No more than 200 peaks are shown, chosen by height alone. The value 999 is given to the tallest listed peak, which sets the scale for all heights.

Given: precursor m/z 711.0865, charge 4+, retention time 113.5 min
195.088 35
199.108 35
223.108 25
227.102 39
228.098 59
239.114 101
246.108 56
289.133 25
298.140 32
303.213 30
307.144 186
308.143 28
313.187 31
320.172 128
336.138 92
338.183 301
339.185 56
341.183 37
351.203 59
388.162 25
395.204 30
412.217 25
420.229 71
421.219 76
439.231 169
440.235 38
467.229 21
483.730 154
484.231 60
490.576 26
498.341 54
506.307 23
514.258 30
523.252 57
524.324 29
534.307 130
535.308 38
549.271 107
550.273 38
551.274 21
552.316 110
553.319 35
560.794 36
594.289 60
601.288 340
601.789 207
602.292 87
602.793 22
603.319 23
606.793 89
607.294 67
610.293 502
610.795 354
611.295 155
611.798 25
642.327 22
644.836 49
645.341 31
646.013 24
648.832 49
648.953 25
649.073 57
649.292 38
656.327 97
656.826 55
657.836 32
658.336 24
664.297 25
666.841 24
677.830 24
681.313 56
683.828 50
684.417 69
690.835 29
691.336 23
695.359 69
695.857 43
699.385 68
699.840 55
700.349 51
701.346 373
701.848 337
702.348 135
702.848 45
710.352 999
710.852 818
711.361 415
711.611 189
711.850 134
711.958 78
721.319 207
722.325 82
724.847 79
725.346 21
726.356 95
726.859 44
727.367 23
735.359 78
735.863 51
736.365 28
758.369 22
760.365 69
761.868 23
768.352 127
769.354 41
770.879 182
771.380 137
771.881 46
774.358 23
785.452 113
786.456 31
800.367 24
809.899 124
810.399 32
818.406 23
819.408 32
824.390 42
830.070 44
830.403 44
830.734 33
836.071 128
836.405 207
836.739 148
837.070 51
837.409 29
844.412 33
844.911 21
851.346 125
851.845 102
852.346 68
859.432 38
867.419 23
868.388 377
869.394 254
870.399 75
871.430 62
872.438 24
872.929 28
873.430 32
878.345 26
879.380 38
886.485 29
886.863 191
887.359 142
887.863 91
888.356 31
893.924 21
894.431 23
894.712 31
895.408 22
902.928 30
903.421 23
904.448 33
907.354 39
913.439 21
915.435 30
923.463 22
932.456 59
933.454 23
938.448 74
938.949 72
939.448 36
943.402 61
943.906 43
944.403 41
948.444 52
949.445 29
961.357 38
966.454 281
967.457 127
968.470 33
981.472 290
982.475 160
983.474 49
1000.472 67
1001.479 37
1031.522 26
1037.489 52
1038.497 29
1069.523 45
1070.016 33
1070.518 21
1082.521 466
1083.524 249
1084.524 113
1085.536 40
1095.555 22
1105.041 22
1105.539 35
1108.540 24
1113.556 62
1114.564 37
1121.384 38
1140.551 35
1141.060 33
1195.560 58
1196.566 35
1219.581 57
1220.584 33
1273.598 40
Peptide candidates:
1. MGFPEAASSFRTHQVSAAPTSSAGDGFK (prob. 90%)
Calculated monoisotopic mass: 2840.3188 Da; Explained intensity: 15%; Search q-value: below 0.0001; Source protein: Sterol carrier protein 2 (Scp2, P32020); Species: Mus musculus
What each peak is: y3 351.203, y5 523.252, y6 594.289, y7 681.313, y8 768.352, y10 966.454, y10++ 483.730, y11 1037.489, y12 1108.540, y13 1195.560, y21++ 1069.523, y22++ 1105.041, y23++ 1140.551, y25+++ 836.071, b3 336.138, b14++ 774.358, b17++ 902.928, b18++ 938.448, y6-NH3++ 289.133, y7-NH3 664.297, y10-H2O 948.444, b17-H2O++ 893.924, a3 308.143, y10++ isotope 484.231, y8 isotope 769.354, y25+++ isotope 836.405, y25+++ 2nd isotope 836.739, y25+++ 3rd isotope 837.070, b17-H2O++ isotope 894.431, b18++ isotope 938.949, b18++ 2nd isotope 939.448, y10-H2O isotope 949.445, y10 isotope 967.457, y11 isotope 1038.497, y21++ isotope 1070.016, y21++ 2nd isotope 1070.518, y22++ isotope 1105.539, y23++ isotope 1141.060, y13 isotope 1196.566
Apparently also in the isolation window: SLHTLFGDELC[+57.0215]K/2 at m/z 710.35, with y2 307.144, b3 338.183, y3 420.229, b4 439.231, y4 549.271, b5 552.316, b6 699.385, y6 721.319, y7 868.388, b8 871.430, y8 981.472, b9 1000.472, y9 1082.521, b10 1113.556, y10 1219.581, b11 1273.598

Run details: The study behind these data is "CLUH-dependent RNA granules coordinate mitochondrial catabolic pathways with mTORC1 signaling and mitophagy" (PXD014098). Taxonomy: Mus musculus. The sample: material: primary hepatocytes; genotype: liver-specific Cluh knockout. Cleaved with trypsin. How were the spectra acquired? On Q Exactive, using HCD.